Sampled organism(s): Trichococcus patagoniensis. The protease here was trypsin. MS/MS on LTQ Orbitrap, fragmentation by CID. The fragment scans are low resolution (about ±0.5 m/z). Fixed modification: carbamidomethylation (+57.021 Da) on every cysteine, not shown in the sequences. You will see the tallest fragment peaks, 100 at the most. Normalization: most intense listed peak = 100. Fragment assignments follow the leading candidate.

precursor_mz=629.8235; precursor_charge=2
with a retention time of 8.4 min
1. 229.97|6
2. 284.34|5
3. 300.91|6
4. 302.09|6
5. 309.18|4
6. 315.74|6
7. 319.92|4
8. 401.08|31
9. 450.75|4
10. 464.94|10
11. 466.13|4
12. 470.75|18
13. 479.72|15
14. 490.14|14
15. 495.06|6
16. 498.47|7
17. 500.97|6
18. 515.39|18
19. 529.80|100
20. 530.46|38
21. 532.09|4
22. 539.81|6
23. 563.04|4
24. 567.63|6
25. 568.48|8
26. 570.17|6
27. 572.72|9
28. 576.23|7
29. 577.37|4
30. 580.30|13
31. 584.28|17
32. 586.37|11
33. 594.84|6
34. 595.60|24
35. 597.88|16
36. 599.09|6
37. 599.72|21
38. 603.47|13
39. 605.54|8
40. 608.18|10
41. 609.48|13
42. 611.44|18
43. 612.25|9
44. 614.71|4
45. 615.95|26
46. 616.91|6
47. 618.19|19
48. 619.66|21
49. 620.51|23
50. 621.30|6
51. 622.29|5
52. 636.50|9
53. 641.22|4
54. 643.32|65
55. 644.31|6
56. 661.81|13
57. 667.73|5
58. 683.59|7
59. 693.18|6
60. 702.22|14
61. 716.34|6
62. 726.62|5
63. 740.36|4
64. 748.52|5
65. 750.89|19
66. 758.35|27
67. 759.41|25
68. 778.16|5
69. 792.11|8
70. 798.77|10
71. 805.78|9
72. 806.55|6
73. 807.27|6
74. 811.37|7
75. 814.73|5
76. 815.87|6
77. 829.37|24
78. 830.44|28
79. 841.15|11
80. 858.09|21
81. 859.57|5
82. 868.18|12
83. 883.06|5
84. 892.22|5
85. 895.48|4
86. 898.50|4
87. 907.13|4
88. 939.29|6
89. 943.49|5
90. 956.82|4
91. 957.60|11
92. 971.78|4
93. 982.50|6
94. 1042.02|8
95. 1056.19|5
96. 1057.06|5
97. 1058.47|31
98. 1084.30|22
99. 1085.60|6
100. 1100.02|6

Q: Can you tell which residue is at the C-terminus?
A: R, arginine.

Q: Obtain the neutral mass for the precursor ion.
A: Neutral mass: 1257.632 Da; formula: (m/z − 1.00728) × 2.

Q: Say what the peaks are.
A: y3 +PER (401.08), y4 +N (515.39), y5 +K (643.32), y6 +D (758.35), y7 +A (829.37), y8 +Q (957.60), y9 +T (1058.47), y9++ (529.80), y10++ +I (586.37), b10 (1084.30), y6-H2O (740.36), y7-H2O (811.37), y5 iso1 (644.31)

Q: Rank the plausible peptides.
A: SITQADKNPER
Estimated probability: 99%
Could also be: none in contention

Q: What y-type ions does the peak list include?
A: y3, y4, y5, y6, y7, y8, y9 and y10.

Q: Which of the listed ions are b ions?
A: b10.

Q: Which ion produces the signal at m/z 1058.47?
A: What appears at m/z 1058.47 is y9, namely the last 9 residues (TQADKNPER), charge 1+.